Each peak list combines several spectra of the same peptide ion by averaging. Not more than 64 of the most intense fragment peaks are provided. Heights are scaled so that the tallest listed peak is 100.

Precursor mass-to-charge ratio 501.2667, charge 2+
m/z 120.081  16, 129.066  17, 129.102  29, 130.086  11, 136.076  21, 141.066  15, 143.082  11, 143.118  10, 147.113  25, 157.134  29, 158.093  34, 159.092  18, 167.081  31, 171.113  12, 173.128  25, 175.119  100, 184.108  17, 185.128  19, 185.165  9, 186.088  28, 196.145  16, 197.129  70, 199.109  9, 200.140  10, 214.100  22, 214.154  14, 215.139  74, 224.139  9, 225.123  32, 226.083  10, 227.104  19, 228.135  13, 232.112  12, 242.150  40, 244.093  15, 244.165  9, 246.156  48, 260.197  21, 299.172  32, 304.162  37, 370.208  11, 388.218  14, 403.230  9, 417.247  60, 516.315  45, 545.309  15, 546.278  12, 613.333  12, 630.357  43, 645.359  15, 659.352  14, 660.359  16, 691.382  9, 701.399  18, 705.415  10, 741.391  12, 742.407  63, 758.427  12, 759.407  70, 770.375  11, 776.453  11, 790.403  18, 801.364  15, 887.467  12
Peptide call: ELENVIER (prob. 0.85); or other (prob. 0.15)
Theoretical neutral mass: 1000.5189 Da
Matched intensity: 34%
Stretches of unproven order: E1-L2
Peak identities:
175.12  y1+
304.16  y2+
417.25  y3+
516.32  y4+
630.36  y5+
759.41  y6+
158.09  y1-NH3+
613.33  y5-NH3+
741.39  y6-H2O+
225.12  b2-H2O+
215.14  a2+

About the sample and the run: Sample source (organism): Escherichia coli. MS/MS fragmentation: HCD.